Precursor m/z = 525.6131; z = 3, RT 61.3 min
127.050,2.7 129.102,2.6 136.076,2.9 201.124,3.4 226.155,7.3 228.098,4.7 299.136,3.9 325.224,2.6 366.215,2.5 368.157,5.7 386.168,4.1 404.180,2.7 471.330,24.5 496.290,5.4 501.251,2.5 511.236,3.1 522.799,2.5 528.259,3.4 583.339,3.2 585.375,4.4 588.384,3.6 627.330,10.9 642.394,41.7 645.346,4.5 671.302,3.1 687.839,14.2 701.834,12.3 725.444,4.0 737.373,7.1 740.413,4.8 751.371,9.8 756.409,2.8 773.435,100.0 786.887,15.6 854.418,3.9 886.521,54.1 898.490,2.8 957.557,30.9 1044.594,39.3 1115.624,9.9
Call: GDLSSASAIMGNPKVK (0.99)
Formula: C66H115N19O23S | Calculated monoisotopic mass: 1573.8134 Da | Intensity explained: 71% | Bonds covered: 9 of 15
Peak annotations: y_7 773.44, y_8 886.52, y_6 642.39, y_10 1044.59, y_9 957.56, y_4 471.33, y_11 1115.62, internal PK 226.16, y_13++ 645.35, y_5 585.38, internal LS 201.12, b_8-H2O 671.30, y_7-NH3 756.41, internal PKV 325.22, y_1-H2O 129.10, y_10++ 522.80

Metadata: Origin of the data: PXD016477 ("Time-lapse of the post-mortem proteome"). The sample is from Mus musculus. Sample details: strain: CBB6F1; material: mandible (dentary); genotype: wild type; treatment: post-mortem at 21 °C; time: 24 h post-mortem. Proteins were proteolysed with trypsin. MS used: Q Exactive.